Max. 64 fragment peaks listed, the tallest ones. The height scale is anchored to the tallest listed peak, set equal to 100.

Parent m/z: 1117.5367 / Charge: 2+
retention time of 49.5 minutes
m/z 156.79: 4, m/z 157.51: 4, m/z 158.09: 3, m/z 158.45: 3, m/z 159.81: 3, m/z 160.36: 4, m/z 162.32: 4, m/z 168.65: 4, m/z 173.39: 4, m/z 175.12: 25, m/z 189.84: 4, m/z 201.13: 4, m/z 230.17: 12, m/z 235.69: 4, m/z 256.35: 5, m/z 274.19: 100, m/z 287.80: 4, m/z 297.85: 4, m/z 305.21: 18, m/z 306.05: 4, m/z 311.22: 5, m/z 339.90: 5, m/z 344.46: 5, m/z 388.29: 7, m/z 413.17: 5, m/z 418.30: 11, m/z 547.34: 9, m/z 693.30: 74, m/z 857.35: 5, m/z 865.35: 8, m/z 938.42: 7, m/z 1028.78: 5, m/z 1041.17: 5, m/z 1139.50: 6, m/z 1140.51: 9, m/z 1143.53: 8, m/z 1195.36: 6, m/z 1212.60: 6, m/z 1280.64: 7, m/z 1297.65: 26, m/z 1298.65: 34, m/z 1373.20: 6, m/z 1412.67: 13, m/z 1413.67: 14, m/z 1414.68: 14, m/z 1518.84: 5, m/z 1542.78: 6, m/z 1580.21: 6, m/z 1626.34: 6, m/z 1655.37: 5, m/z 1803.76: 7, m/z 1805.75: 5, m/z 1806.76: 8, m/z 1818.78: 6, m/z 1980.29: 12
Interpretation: [TMTpro]-IEC[Carbamidomethyl]DDK[TMTpro]GDGSC[Carbamidomethyl]DVR [0.99]
Theoretical neutral mass: 2233.0600 Da; Precursor mass error: -0.5 ppm; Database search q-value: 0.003; Measured neutral mass: 2233.059 Da
Labelled peaks: 175.12 (y1 +R) | 274.19 (y2 +V) | 693.30 (y6) | 865.35 (y8 +GD) | 1297.65 (y9 +K[TMTpro]) | 1412.67 (y10 +D) | 418.30 (b1 +[TMTpro]-I) | 547.34 (b2 +E) | 158.09 (y1-NH3) | 305.21 (cleaved tag) | 1298.65 (y9 M+1) | 1413.67 (y10 M+1) | 1414.68 (y10 M+2)

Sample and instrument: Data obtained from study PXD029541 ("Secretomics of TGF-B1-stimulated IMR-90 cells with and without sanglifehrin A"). The sample was prepared from Homo sapiens. Conditioned medium (secretome) of IMR-90 fibroblasts; trypsin digestion, TMT labelling, pooling and fractionation; LC-MS/MS on an Orbitrap Fusion Lumos. The sample: strain: IMR-90; material: lung fibroblast culture supernatant (secretome); method: TMT multiplexed, Orbitrap Fusion Lumos; extract: tryptic peptides. enzyme=trypsin.